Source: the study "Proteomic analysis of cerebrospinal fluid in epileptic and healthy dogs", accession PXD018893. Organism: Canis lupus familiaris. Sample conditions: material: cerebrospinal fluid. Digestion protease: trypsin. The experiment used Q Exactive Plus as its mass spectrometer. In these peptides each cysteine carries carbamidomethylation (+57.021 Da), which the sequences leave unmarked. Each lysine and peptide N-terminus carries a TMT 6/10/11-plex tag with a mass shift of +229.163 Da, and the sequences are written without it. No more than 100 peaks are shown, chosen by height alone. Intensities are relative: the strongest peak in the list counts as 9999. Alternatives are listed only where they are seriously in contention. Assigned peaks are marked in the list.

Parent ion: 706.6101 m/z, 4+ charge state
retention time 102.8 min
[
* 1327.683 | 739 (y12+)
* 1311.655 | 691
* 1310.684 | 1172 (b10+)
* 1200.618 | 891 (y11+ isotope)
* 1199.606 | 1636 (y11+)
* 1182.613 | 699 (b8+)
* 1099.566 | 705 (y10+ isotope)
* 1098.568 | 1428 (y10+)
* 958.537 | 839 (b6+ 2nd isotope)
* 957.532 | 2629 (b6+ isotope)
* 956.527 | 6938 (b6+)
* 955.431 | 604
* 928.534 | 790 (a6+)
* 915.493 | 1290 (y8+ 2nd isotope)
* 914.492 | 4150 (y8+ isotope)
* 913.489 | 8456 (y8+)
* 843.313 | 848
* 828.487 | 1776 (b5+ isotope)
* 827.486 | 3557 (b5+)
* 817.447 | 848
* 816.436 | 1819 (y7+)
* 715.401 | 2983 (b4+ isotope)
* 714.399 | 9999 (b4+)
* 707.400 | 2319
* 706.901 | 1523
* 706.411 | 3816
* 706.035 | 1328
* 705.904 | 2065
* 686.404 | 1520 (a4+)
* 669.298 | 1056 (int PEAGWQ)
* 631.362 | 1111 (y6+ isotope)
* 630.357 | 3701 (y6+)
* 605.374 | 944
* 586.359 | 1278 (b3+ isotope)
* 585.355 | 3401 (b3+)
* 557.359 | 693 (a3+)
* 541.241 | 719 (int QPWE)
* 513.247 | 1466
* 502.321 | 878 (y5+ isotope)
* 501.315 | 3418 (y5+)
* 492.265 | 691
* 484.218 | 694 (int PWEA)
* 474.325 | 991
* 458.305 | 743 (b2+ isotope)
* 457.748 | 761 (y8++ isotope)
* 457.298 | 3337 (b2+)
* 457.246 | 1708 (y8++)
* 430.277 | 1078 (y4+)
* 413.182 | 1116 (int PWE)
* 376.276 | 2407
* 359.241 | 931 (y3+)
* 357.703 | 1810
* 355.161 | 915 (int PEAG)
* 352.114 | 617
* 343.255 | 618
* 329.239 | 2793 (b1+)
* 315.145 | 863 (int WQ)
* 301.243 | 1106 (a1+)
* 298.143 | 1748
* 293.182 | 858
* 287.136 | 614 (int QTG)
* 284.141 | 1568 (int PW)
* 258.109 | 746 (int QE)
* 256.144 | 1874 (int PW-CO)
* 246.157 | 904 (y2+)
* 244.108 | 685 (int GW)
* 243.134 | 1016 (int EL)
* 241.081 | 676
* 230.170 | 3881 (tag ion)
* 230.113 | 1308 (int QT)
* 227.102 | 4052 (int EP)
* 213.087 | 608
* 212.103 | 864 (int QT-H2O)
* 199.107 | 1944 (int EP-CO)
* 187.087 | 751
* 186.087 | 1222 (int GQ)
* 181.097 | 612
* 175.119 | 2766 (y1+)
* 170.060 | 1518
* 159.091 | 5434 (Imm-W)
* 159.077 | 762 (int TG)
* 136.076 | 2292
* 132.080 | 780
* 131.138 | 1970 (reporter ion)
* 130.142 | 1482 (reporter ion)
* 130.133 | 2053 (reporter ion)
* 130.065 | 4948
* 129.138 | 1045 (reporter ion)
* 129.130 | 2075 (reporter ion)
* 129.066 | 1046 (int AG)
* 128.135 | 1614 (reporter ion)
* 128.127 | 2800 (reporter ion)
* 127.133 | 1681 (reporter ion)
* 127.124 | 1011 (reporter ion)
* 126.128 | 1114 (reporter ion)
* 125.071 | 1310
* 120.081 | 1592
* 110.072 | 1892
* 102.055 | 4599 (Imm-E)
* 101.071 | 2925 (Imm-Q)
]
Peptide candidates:
1. VQQELEPEAGWQTGQPWEAALAR (confidence 99%)
Monoisotopic mass: 2822.4190 Da; Mass error: -2.7 ppm; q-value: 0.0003; Neutral mass: 2822.411 Da